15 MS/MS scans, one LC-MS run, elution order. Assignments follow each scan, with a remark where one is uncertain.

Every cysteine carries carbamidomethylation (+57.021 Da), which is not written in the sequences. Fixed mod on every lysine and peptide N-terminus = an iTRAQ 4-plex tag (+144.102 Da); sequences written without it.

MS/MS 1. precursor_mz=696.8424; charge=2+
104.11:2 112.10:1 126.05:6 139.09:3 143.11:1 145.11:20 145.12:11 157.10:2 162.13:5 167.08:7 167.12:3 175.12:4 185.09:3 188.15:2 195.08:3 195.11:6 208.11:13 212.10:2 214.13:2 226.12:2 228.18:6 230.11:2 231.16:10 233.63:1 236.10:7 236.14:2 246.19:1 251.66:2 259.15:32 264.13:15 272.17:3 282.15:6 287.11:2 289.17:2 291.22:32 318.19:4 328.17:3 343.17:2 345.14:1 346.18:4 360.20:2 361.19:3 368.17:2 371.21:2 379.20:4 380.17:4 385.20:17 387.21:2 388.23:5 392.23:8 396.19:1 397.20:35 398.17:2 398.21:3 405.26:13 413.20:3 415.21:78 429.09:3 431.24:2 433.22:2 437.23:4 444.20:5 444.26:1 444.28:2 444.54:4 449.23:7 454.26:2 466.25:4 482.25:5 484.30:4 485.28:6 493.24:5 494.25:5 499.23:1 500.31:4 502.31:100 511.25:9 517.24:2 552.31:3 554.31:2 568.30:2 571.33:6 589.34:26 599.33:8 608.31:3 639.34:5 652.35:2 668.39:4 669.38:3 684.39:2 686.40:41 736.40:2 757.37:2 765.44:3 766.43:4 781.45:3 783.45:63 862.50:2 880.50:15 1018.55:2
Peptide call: NSS[+79.9663]PPPSPNK, high
Ions assigned: 291.22 y1 +K; 405.26 y2 +N; 502.31 y3 +P; 589.34 y4 +S; 686.40 y5 +P; 783.45 y6 +P; 392.23 y6^2+; 880.50 y7 +P; 259.15 b1 +N; 346.18 b2 +S; 388.23 y2-17; 484.30 y3-18; 485.28 y3-17; 571.33 y4-18; 668.39 y5-18; 669.38 y5-17; 765.44 y6-18; 766.43 y6-17; 862.50 y7-18; 328.17 b2-18; 415.21 b3-98; 231.16 a1; 318.19 a2; 157.10 int(PS-28); 167.08 int(PS-18); 167.12 int(PP-28); 185.09 int(PS); 195.11 int(PP); 212.10 int(PN); 264.13 int(PPS-18); 282.15 int(PPS); 379.20 int(PPPS); 396.19 int(PSPN); 493.24 int(PPSPN)

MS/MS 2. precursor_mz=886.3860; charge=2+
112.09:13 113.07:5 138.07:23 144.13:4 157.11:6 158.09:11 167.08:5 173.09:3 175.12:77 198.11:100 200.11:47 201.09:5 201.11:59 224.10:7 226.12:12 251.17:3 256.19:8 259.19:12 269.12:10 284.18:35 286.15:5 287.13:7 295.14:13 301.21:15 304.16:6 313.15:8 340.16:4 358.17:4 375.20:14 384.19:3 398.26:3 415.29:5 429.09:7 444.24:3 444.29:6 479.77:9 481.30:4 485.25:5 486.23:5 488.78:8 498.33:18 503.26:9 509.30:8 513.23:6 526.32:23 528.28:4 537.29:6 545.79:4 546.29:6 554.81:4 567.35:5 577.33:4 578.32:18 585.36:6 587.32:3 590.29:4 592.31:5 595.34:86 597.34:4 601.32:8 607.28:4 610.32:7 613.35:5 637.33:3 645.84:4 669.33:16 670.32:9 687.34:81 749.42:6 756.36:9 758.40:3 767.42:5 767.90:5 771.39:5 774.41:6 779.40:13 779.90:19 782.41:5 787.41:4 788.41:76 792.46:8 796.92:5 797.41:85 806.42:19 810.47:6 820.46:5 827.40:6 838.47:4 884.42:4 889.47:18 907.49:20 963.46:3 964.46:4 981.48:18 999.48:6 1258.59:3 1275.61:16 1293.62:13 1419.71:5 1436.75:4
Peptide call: RPQS[+79.9663]PGAS[+79.9663]PSQAER, fairly high; alternatively RPQS[+79.9663]PGASPS[+79.9663]QAER, very low
The site of the modification is ambiguous.
Ions assigned, taking the likeliest candidate: 175.12 y1 +R; 304.16 y2 +E; 375.20 y3 +A; 503.26 y4 +Q; 590.29 y5 +S; 687.34 y6 +P; 301.21 b1 +R; 398.26 b2 +P; 526.32 b3 +Q; 157.11 y1-18; 158.09 y1-17; 286.15 y2-18; 287.13 y2-17; 358.17 y3-17; 485.25 y4-18; 486.23 y4-17; 669.33 y6-18; 756.36 y7-98; 827.40 y8-98; 884.42 y9-98; 981.48 y10-98; 509.30 b3-17; 595.34 b4-98; 749.42 b6-98; 820.46 b7-98; 498.33 a3; 226.12 int(PGA); 295.14 int(PSQ-18); 313.15 int(PSQ); 384.19 int(PSQA); 513.23 int(PSQAE); 112.09 imm R-17

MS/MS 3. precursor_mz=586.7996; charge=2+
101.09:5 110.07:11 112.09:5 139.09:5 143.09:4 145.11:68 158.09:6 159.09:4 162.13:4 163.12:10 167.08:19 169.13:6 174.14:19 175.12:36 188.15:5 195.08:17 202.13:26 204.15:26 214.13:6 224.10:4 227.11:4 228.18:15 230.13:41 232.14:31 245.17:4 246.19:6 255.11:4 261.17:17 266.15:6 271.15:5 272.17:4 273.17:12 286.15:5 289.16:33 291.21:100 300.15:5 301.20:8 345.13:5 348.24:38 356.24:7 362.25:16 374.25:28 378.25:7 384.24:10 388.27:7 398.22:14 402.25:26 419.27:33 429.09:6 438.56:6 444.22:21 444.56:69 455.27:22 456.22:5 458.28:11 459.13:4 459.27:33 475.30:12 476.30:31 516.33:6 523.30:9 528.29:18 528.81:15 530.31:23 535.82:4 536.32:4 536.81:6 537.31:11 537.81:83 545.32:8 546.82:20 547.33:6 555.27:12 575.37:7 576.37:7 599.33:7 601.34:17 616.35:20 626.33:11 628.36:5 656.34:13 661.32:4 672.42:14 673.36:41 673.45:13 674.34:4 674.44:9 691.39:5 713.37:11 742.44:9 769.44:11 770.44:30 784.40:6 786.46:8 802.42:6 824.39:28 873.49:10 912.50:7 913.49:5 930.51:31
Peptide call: GSLGS[+79.9663]QGAK, high
Ions assigned: 291.21 y1 +K; 362.25 y2 +A; 419.27 y3 +G; 547.33 y4 +Q; 202.13 b1 +G; 289.16 b2 +S; 402.25 b3 +L; 459.27 b4 +G; 530.31 y4-17; 616.35 y5-98; 786.46 y7-98; 873.49 y8-98; 271.15 b2-18; 384.24 b3-18; 528.29 b5-98; 656.34 b6-98; 713.37 b7-98; 784.40 b8-98; 174.14 a1; 261.17 a2; 374.25 a3; 537.81 prec-98^2+; 145.11 whole tag

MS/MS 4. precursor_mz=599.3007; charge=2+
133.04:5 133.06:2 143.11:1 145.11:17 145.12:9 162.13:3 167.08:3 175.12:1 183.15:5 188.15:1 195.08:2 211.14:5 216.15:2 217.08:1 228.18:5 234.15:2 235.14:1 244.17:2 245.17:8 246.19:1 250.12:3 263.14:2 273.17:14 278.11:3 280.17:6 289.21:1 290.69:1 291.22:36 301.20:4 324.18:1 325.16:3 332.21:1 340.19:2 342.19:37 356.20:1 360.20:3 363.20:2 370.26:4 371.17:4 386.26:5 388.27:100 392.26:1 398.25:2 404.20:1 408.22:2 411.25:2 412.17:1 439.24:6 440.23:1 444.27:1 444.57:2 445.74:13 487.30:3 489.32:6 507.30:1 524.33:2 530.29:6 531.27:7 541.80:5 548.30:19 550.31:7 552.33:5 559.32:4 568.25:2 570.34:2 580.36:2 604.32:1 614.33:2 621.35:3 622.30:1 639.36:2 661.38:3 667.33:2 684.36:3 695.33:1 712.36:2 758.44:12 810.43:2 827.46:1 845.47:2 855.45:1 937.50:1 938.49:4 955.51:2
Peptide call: QS[+79.9663]PLCPK, high
Ions assigned: 291.22 y1 +K; 388.27 y2 +P; 548.30 y3 +C; 661.38 y4 +L; 758.44 y5 +P; 273.17 b1 +Q; 370.26 y2-18; 530.29 y3-18; 531.27 y3-17; 827.46 y6-98; 342.19 b2-98; 439.24 b3-98; 552.33 b4-98; 712.36 b5-98; 245.17 a1; 412.17 a2; 550.31 prec-98^2+; 183.15 int(PL-28); 211.14 int(PL); 371.17 int(PLC); 133.04 imm C(cam)

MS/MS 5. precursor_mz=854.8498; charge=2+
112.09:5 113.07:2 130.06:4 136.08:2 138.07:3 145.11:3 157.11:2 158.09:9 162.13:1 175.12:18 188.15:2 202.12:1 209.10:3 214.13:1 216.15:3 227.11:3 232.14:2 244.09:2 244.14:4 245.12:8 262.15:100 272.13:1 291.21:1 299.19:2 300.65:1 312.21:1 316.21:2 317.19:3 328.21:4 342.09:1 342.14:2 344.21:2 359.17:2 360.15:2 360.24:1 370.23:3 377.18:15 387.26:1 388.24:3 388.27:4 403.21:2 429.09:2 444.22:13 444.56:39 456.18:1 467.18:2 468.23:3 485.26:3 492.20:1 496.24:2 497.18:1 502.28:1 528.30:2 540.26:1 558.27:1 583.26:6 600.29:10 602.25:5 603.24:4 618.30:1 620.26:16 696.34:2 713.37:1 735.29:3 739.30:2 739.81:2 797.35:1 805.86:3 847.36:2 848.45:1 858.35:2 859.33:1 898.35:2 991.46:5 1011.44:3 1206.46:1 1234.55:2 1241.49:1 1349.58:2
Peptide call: S[+79.9663]RDDLYDQDDSR, high
Ions assigned: 175.12 y1 +R; 262.15 y2 +S; 377.18 y3 +D; 492.20 y4 +D; 620.26 y5 +Q; 735.29 y6 +D; 898.35 y7 +Y; 1011.44 y8 +L; 1241.49 y10 +DD; 157.11 y1-18; 158.09 y1-17; 244.14 y2-18; 245.12 y2-17; 359.17 y3-18; 360.15 y3-17; 602.25 y5-18; 603.24 y5-17; 370.23 b2-98; 485.26 b3-98; 600.29 b4-98; 713.37 b5-98; 991.46 b7-98; 496.24 b7-98^2+; 1234.55 b9-98; 1349.58 b10-98; 805.86 prec-98^2+; 244.09 int(DQ); 272.13 int(RD); 112.09 imm R-17; 136.08 imm Y; 145.11 whole tag

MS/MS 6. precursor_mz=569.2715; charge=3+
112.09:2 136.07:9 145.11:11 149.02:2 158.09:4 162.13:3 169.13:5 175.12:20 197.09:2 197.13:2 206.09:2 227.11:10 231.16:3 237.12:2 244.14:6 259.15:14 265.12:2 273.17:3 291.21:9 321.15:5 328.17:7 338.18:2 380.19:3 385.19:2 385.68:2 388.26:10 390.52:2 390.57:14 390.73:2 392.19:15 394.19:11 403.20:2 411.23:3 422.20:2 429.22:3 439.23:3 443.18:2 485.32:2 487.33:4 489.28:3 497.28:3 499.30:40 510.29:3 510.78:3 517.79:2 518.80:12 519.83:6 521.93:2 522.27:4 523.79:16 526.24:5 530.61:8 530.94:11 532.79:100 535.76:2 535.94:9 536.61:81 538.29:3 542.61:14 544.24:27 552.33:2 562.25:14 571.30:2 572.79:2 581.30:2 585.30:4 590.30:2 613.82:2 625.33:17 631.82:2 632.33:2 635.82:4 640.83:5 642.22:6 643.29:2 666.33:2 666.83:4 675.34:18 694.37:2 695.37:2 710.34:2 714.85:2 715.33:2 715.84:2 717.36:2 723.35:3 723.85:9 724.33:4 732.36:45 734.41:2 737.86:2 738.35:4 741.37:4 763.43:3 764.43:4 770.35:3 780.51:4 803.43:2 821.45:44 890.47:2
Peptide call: NS[+79.9663]TDSRPVSVTYR, low; alternatively NST[+79.9663]DSRPVSVTYR, very low; alternatively NSTDS[+79.9663]RPVSVTYR, very low
The site of the modification is ambiguous.
Ions assigned, taking the likeliest candidate: 175.12 y1 +R; 338.18 y2 +Y; 439.23 y3 +T; 538.29 y4 +V; 625.33 y5 +S; 821.45 y7 +PV; 411.23 y7^2+; 489.28 y8^2+ +R; 532.79 y9^2+ +S; 590.30 y10^2+ +D; 640.83 y11^2+ +T; 724.33 y12^2+ +S[+79.9663]; 259.15 b1 +N; 642.22 b4 +S[+79.9663]TD; 443.18 b6^2+ +SR; 158.09 y1-17; 321.15 y2-17; 422.20 y3-17; 803.43 y7-18; 523.79 y9-18^2+; 581.30 y10-18^2+; 631.82 y11-18^2+; 675.34 y12-98^2+; 328.17 b2-98; 429.22 b3-98; 544.24 b4-98; 394.19 b6-98^2+; 585.30 b10-98^2+; 635.82 b11-98^2+; 717.36 b12-98^2+; 231.16 a1; 536.61 prec-98^3+; 169.13 int(PV-28); 197.13 int(PV); 237.12 int(TY-28); 244.14 int(SR); 265.12 int(TY); 112.09 imm R-17; 136.07 imm Y; 145.11 whole tag; 632.33 y11-18^2+ isotope

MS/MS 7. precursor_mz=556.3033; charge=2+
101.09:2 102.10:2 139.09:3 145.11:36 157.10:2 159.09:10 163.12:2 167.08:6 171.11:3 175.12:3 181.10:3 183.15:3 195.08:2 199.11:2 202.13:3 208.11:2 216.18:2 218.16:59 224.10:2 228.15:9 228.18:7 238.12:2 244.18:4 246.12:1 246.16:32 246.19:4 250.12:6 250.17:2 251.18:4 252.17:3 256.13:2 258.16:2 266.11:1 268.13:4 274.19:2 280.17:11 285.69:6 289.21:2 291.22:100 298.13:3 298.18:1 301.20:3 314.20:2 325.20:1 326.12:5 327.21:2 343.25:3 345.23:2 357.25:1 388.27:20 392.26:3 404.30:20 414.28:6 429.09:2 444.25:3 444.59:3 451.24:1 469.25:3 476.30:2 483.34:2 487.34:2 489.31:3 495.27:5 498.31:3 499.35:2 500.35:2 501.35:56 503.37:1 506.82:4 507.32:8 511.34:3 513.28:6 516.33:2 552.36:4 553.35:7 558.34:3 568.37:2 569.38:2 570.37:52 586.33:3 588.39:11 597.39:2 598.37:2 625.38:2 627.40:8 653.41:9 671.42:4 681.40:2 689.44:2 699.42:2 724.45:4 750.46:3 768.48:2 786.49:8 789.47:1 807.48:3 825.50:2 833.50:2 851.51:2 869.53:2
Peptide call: T[+79.9663]PTSPIK, fairly high; alternatively T[+79.9663]PTSPLK, very low
Leucine and isoleucine cannot be told apart here.
Ions assigned, taking the likeliest candidate: 291.22 y1 +K; 404.30 y2 +I; 501.35 y3 +P; 588.39 y4 +S; 689.44 y5 +T; 786.49 y6 +P; 326.12 b1 +T[+79.9663]; 274.19 y1-17; 483.34 y3-18; 570.37 y4-18; 285.69 y4-18^2+; 671.42 y5-18; 768.48 y6-18; 325.20 b2-98; 513.28 b4-98; 298.13 a1; 507.32 prec-98^2+; 171.11 int(PT-28); 181.10 int(PT-18); 199.11 int(PT); 280.17 int(SPI-18); 298.18 int(SPI); 145.11 whole tag

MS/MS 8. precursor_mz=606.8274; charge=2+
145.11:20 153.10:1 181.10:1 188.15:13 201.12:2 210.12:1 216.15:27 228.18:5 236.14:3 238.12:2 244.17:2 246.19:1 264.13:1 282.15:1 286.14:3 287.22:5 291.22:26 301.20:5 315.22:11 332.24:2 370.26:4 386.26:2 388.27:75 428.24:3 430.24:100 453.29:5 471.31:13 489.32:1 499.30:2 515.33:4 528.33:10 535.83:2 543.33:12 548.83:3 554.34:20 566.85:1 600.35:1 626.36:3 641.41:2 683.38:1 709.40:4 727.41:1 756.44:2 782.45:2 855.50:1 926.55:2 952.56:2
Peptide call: AVDITT[+79.9663]PK, medium; alternatively AVDIT[+79.9663]TPK, very low
The site of the modification is ambiguous.
Ions assigned, taking the likeliest candidate: 291.22 y1 +K; 388.27 y2 +P; 216.15 b1 +A; 315.22 b2 +V; 430.24 b3 +D; 543.33 b4 +I; 370.26 y2-18; 471.31 y3-98; 626.36 b5-18; 727.41 b6-98; 188.15 a1; 287.22 a2; 515.33 a4; 145.11 whole tag

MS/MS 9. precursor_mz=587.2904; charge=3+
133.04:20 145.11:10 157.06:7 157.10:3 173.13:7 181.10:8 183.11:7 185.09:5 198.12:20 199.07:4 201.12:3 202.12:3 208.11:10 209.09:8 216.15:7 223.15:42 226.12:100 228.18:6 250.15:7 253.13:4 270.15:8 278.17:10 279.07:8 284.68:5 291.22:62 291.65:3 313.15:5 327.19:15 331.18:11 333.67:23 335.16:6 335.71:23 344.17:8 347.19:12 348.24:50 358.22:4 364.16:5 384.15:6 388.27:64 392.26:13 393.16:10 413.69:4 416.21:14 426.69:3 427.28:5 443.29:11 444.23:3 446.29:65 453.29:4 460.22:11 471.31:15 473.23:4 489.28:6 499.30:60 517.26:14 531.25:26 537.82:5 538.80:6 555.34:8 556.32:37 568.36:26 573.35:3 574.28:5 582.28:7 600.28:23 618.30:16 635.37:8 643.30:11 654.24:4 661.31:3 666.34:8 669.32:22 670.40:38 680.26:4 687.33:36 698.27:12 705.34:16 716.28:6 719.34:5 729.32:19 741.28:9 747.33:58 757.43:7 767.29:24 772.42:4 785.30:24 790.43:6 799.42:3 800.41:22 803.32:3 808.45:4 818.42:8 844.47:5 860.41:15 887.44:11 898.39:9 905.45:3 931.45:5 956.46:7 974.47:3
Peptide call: AMS[+79.9663]TTSISSPQPGK, fairly high
Ions assigned: 291.22 y1 +K; 348.24 y2 +G; 223.15 y3^2+ +P; 573.35 y4 +Q; 670.40 y5 +P; 335.71 y5^2+; 757.43 y6 +S; 844.47 y7 +S; 216.15 b1 +A; 347.19 b2 +M; 716.28 b5 +S[+79.9663]TT; 803.32 b6 +S; 427.28 y3-18; 555.34 y4-18; 556.32 y4-17; 327.19 y5-17^2+; 416.21 b3-98; 517.26 b4-98; 698.27 b5-18; 705.34 b6-98; 785.30 b6-18; 818.42 b7-98; 898.39 b7-18; 905.45 b8-98; 313.15 int(SPQ); 145.11 whole tag

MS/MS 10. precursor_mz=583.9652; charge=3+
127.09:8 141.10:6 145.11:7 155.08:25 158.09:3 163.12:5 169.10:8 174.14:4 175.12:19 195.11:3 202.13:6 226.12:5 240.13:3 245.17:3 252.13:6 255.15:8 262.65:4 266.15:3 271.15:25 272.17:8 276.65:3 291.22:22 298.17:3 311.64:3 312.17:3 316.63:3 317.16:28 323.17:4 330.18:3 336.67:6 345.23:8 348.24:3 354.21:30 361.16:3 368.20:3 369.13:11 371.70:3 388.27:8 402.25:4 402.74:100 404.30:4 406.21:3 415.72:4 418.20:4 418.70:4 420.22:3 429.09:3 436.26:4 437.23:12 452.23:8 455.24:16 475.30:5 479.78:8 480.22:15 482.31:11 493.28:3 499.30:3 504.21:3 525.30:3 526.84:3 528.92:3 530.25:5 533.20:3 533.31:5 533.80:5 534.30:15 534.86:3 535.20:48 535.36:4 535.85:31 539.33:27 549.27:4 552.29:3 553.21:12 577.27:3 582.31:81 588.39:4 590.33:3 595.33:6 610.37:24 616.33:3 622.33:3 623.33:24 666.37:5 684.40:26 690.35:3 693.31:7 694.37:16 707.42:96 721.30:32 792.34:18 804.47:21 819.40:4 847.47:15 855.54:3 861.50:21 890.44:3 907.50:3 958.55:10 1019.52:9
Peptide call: GS[+79.9663]PSPAAPGPPAGPLPR, high
Ions assigned: 175.12 y1 +R; 272.17 y2 +P; 482.31 y4 +PL; 539.33 y5 +G; 610.37 y6 +A; 707.42 y7 +P; 354.21 y7^2+; 804.47 y8 +P; 402.74 y8^2+; 861.50 y9 +G; 958.55 y10 +P; 479.78 y10^2+; 202.13 b1 +G; 369.13 b2 +S[+79.9663]; 553.21 b4 +PS; 721.30 b6 +PA; 792.34 b7 +A; 158.09 y1-17; 255.15 y2-17; 271.15 b2-98; 368.20 b3-98; 455.24 b4-98; 535.20 b4-18; 552.29 b5-98; 623.33 b6-98; 694.37 b7-98; 174.14 a1; 693.31 a6; 127.09 int(PG-28); 141.10 int(PA-28); 155.08 int(PG); 169.10 int(PA); 195.11 int(PP); 226.12 int(APG); 240.13 int(PAA); 252.13 int(PGP); 266.15 int(PPA); 323.17 int(APGP); 420.22 int(PGPPA); 436.26 int(PAGPL); 533.31 int(PPAGPL); 145.11 whole tag

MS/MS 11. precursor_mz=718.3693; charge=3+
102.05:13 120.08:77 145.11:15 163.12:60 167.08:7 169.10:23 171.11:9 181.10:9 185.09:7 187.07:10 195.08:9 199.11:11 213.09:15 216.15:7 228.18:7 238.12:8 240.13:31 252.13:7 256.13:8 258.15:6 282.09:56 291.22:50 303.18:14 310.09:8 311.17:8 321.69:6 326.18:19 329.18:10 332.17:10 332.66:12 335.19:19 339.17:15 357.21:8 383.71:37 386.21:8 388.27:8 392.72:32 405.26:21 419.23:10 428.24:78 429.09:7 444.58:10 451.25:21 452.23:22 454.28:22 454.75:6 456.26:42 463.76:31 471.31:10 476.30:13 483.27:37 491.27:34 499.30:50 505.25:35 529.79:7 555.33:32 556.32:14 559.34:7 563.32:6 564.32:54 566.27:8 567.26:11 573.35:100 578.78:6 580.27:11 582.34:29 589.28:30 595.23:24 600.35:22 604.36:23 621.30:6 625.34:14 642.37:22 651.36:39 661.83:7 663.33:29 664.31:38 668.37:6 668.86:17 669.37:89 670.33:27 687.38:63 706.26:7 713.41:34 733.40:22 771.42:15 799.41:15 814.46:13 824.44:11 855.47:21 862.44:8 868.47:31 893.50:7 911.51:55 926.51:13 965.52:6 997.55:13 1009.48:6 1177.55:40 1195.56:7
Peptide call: ASPVTSPAAAFPTAS[+79.9663]PANK, high
Ions assigned: 291.22 y1 +K; 405.26 y2 +N; 476.30 y3 +A; 573.35 y4 +P; 1009.48 y8; 505.25 y8^2+; 578.78 y9^2+ +F; 216.15 b1 +A; 303.18 b2 +S; 499.30 b4 +PV; 600.35 b5 +T; 687.38 b6 +S; 855.47 b8 +PA; 926.51 b9 +A; 997.55 b10 +A; 556.32 y4-17; 642.37 y5-98; 321.69 y5-98^2+; 713.41 y6-98; 357.21 y6-98^2+; 814.46 y7-98; 911.51 y8-98; 456.26 y8-98^2+; 529.79 y9-98^2+; 582.34 b5-18; 669.37 b6-18; 471.31 a4; 238.12 int(SPA-18); 240.13 int(PAA); 256.13 int(SPA); 311.17 int(PAAA); 120.08 imm F; 145.11 whole tag

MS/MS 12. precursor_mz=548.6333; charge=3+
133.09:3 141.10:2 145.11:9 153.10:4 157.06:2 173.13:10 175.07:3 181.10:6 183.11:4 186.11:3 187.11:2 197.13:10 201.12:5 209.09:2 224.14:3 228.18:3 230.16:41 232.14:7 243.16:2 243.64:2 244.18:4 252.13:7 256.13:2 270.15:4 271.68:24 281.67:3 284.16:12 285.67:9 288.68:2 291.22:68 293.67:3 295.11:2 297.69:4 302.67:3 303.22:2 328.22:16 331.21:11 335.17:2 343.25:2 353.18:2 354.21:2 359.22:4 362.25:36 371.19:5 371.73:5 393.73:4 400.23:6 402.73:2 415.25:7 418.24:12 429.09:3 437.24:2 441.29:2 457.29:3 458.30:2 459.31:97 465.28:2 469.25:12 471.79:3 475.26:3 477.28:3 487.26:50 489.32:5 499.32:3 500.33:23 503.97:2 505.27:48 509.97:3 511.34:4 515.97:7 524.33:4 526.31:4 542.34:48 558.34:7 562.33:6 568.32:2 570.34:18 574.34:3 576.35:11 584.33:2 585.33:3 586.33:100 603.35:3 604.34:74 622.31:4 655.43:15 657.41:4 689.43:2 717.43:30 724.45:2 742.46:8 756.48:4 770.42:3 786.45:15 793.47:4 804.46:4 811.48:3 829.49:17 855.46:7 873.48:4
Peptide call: SVSSVLSSLT[+79.9663]PAK, high
Ions assigned: 291.22 y1 +K; 362.25 y2 +A; 459.31 y3 +P; 230.16 y3^2+; 232.14 b1 +S; 331.21 b2 +V; 418.24 b3 +S; 505.27 b4 +S; 604.34 b5 +V; 717.43 b6 +L; 804.46 b7 +S; 441.29 y3-18; 542.34 y4-98; 622.31 y4-18; 271.68 y4-98^2+; 655.43 y5-98; 328.22 y5-98^2+; 742.46 y6-98; 371.73 y6-98^2+; 829.49 y7-98; 415.25 y7-98^2+; 471.79 y8-98^2+; 400.23 b3-18; 487.26 b4-18; 586.33 b5-18; 786.45 b7-18; 873.48 b8-18; 303.22 a2; 477.28 a4; 576.35 a5; 689.43 a6; 515.97 prec-98^3+; 157.06 int(SS-18); 173.13 int(LS-28); 175.07 int(SS); 183.11 int(LS-18); 187.11 int(VS); 201.12 int(LS); 295.11 int(LT[+79.9663]); 145.11 whole tag

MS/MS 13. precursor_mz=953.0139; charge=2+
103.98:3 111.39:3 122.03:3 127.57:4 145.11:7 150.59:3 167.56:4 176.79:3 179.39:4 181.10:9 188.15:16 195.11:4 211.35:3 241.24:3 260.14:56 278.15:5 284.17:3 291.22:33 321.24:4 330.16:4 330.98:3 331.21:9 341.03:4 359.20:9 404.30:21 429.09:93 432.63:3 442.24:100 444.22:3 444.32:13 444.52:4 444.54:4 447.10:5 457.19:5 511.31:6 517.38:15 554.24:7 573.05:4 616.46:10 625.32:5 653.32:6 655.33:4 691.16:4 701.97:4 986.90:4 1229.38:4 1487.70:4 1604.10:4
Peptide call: DVT[+79.9663]PPPETEVVLIK, fairly high
Ions assigned: 291.22 y1 +K; 404.30 y2 +I; 517.38 y3 +L; 616.46 y4 +V; 260.14 b1 +D; 359.20 b2 +V; 442.24 b3-98; 331.21 a2; 195.11 int(PP); 457.19 int(PETE); 653.32 int(PPETEV); 655.33 int(PETEVV); 145.11 whole tag

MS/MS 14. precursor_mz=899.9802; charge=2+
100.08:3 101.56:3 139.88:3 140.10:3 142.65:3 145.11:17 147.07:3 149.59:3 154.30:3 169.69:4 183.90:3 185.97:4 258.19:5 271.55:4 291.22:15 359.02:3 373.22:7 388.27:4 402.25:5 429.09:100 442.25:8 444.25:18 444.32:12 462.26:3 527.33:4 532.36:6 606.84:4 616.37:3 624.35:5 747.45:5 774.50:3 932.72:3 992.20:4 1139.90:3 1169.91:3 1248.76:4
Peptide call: IDS[+79.9663]LSAQLSQLQK, medium; alternatively IDSLS[+79.9663]AQLSQLQK, very low
The site of the modification is ambiguous.
Ions assigned, taking the likeliest candidate: 291.22 y1 +K; 532.36 y3 +LQ; 747.45 y5 +SQ; 258.19 b1 +I; 373.22 b2 +D; 402.25 y2-17; 442.25 b3-98; 145.11 whole tag

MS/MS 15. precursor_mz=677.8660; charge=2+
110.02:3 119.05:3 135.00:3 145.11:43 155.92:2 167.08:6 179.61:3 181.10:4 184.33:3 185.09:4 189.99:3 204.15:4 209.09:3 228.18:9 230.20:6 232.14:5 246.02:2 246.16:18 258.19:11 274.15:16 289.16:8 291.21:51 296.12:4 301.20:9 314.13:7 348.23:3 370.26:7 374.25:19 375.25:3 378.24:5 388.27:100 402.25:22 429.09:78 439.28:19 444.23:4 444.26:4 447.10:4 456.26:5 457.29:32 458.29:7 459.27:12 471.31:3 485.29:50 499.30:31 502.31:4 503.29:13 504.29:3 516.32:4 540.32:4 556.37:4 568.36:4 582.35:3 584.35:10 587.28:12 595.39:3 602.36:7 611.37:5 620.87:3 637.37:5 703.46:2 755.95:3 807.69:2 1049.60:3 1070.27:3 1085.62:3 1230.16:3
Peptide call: SGLTVPTS[+79.9663]PK, fairly high; alternatively SGLTVPT[+79.9663]SPK, very low
The site of the modification is ambiguous.
Ions assigned, taking the likeliest candidate: 291.21 y1 +K; 388.27 y2 +P; 232.14 b1 +S; 289.16 b2 +G; 402.25 b3 +L; 503.29 b4 +T; 602.36 b5 +V; 370.26 y2-18; 457.29 y3-98; 485.29 b4-18; 584.35 b5-18; 204.15 a1; 374.25 a3; 145.11 whole tag

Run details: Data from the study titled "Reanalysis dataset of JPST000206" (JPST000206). The sample analysed here came from Homo sapiens. Conditions of this sample: strain: HCT116; material: cells; extract: IMAC phosphopeptide enrichment; itraq mix: metastatic clone (116, 117) and non-metastatic parent clone (114, 115). Proteolysis: trypsin. The mass spectrometer used for acquisition was LTQ Orbitrap Velos.